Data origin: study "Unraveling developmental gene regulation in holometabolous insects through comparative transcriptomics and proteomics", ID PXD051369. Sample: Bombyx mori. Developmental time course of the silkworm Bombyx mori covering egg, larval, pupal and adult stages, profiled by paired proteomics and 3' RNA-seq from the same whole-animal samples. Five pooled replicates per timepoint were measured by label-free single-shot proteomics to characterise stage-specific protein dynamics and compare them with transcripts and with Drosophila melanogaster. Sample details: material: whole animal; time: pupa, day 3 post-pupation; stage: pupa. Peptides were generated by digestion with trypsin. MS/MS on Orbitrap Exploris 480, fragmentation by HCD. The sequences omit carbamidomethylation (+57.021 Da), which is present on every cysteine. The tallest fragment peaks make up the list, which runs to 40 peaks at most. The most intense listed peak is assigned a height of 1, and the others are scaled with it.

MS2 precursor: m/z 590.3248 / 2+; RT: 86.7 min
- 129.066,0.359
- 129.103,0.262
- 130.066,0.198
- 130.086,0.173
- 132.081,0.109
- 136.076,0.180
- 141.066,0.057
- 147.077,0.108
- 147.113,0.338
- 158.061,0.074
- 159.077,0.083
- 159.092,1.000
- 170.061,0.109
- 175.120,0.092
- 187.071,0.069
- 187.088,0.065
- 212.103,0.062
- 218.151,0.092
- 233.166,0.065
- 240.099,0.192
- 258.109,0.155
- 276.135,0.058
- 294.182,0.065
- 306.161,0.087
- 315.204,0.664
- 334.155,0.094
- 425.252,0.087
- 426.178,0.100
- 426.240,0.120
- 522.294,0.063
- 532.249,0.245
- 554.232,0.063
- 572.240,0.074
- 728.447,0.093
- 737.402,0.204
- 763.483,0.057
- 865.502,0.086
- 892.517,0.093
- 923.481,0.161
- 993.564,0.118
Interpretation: WTELKDLFK
Certainty: 99%
Chemical formula: C57H86N12O15
Calculated mass: 1178.6336 Da
Precursor error: +1.3 ppm
Backbone bonds with an ion: 5 of 8
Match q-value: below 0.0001
Measured neutral mass: 1178.635 Da
Order not shown by the fragments: E3-K5, D6-L7
Peaks accounted for: 129.103 y1-H2O; 130.086 y1-NH3; 147.113 y1; 159.092 imm. W; 294.182 y2; 522.294 y4; 892.517 y7; 993.564 y8